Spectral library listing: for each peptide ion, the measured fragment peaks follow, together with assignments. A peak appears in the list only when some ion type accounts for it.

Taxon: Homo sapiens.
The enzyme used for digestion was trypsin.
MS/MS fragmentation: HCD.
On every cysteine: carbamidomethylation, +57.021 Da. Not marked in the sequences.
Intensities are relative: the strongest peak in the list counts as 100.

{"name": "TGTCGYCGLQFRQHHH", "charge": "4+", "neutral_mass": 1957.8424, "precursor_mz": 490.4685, "ms2": [[110.0716, 64, "imm(H)"], [131.0818, 5, "a2+"], [133.0431, 41, "imm(C(cam))"], [136.0758, 100, "imm(Y)"], [156.0768, 74, "y1+"], [159.0766, 8, "b2+"], [218.0594, 9, "int CG"], [275.1248, 20, "y2-H2O+"], [293.1355, 8, "y2+"], [301.0968, 5, "int GTC-H2O"], [319.1069, 4, "int GTC"], [381.1230, 4, "int CGY"], [402.1440, 3, "b4-H2O+"], [459.1644, 18, "b5-H2O+"], [477.1760, 12, "b5+"], [486.7342, 6, "y7-NH3++"], [495.2448, 11, "y7++"], [551.7869, 9, "y8++"], [571.7885, 5, "y9-NH3++"], [580.2970, 43, "y9++"], [622.2275, 12, "b6-H2O+"], [651.7994, 6, "y10-NH3++"], [660.3121, 29, "y10++"], [770.3578, 4, "y12++"], [770.8541, 4, "y12++ isotope"]]}
Confidence: highly likely

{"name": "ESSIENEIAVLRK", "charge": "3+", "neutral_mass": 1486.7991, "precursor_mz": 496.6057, "ms2": [[102.0552, 23, "a1+"], [129.1023, 11, "y1-H2O+"], [130.0863, 5, "y1-NH3+"], [147.1128, 9, "y1+"], [173.1283, 59, "int SI-CO"], [189.0866, 11, "a2+"], [199.0711, 18, "b2-H2O+"], [201.1231, 13, "int SI"], [215.1386, 8, "int IE-CO"], [216.0972, 7, "int EN-CO"], [217.0825, 5, "b2+"], [226.0819, 16, "int EN-H2O"], [243.1337, 8, "int IE"], [244.0925, 23, "int EN"], [286.1029, 5, "b3-H2O+"], [293.7051, 5, "y5++"], [303.2131, 8, "y2+"], [350.2478, 5, "y6++"], [355.1241, 17, "int ENE-H2O"], [357.1760, 6, "int IEN"], [373.1352, 17, "int ENE"], [399.1891, 5, "b4-H2O+"], [405.7625, 5, "y7-H2O++"], [416.2974, 22, "y3+"], [440.2972, 5, "int AVLR"], [471.7895, 17, "y8++"], [486.2189, 5, "int IENE"], [515.3660, 32, "y4+"], [527.3054, 40, "y9-H2O++"], [536.3107, 51, "y9++"], [586.4030, 100, "y5+"], [592.8530, 11, "y10++"], [636.3721, 12, "y11++"], [699.4869, 34, "y6+"], [771.3108, 5, "b7-H2O+"], [828.5291, 14, "y7+"], [942.5703, 12, "y8+"], [1054.5940, 3, "y9-NH3+"], [1071.6149, 11, "y9+"]]}
Confidence: almost certain